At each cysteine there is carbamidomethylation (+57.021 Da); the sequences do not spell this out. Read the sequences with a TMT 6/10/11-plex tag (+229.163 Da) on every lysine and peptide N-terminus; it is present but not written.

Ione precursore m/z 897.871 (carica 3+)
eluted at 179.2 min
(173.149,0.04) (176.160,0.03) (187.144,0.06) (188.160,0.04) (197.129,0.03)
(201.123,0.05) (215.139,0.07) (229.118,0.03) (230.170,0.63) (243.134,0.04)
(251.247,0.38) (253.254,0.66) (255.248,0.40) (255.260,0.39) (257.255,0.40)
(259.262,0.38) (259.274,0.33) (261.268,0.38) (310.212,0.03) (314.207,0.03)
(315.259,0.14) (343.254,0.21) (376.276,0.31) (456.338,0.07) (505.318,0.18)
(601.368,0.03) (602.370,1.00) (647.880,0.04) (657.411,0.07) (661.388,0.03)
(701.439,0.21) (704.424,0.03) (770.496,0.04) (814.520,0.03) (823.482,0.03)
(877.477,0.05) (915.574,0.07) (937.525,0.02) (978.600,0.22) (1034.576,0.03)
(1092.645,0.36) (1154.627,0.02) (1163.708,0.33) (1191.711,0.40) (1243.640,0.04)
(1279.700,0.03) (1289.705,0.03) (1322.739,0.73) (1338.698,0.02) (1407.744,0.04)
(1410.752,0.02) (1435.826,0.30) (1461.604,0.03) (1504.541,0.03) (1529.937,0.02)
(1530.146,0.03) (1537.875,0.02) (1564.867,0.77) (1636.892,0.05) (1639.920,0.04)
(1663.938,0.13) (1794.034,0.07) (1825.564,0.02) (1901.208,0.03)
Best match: LYKDNVMIEVLTIVPEK
Match confidence: 0.99
Close rivals: none
Modifications: only the fixed ones
Theoretical neutral mass: 2690.5901 Da
Matched intensity: 56%
Cleavages seen: 14 of 16
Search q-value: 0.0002
From protein: Renin receptor (MGAL_10B073795, A0A8B6FZA8)
Residues the ladder does not order: Y2-D4
Fragment annotation:
(173.149,0.04)[unknown] (176.160,0.03)[unknown] (187.144,0.06)[internal-LT-CO] (188.160,0.04)[unknown] (197.129,0.03)[internal-VP]
(201.123,0.05)[internal-EV-CO] (215.139,0.07)[internal-LT] (229.118,0.03)[internal-EV] (230.170,0.63)[cleaved tag] (243.134,0.04)[internal-IE]
(251.247,0.38)[unknown] (253.254,0.66)[unknown] (255.248,0.40)[unknown] (255.260,0.39)[unknown] (257.255,0.40)[unknown]
(259.262,0.38)[unknown] (259.274,0.33)[unknown] (261.268,0.38)[unknown] (310.212,0.03)[internal-IVP] (314.207,0.03)[internal-VLT]
(315.259,0.14)[a1] (343.254,0.21)[b1] (376.276,0.31)[y1] (456.338,0.07)[unknown] (505.318,0.18)[y2]
(601.368,0.03)[unknown] (602.370,1.00)[y3] (647.880,0.04)[unknown] (657.411,0.07)[unknown] (661.388,0.03)[unknown]
(701.439,0.21)[y4] (704.424,0.03)[unknown] (770.496,0.04)[unknown] (814.520,0.03)[y5] (823.482,0.03)[unknown]
(877.477,0.05)[unknown] (915.574,0.07)[y6] (937.525,0.02)[unknown] (978.600,0.22)[b4] (1034.576,0.03)[unknown]
(1092.645,0.36)[b5] (1154.627,0.02)[unknown] (1163.708,0.33)[unknown] (1191.711,0.40)[b6] (1243.640,0.04)[unknown]
(1279.700,0.03)[unknown] (1289.705,0.03)[unknown] (1322.739,0.73)[b7] (1338.698,0.02)[unknown] (1407.744,0.04)[unknown]
(1410.752,0.02)[unknown] (1435.826,0.30)[b8] (1461.604,0.03)[unknown] (1504.541,0.03)[unknown] (1529.937,0.02)[unknown]
(1530.146,0.03)[unknown] (1537.875,0.02)[unknown] (1564.867,0.77)[b9] (1636.892,0.05)[unknown] (1639.920,0.04)[unknown]
(1663.938,0.13)[b10] (1794.034,0.07)[unknown] (1825.564,0.02)[unknown] (1901.208,0.03)[unknown]

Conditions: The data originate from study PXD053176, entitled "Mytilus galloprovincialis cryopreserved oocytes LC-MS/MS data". Organism of origin: Mytilus galloprovincialis. Experimental condition: material: oocytes; multiplexed conditions: seawater control, DMSO 1.5 M, ethylene glycol 1.5 M, each cryoprotectant with flash freezing or monitored slow freezing; fraction: 7. Proteins were digested with trypsin. Measurements were performed with LTQ Orbitrap Elite as the instrument.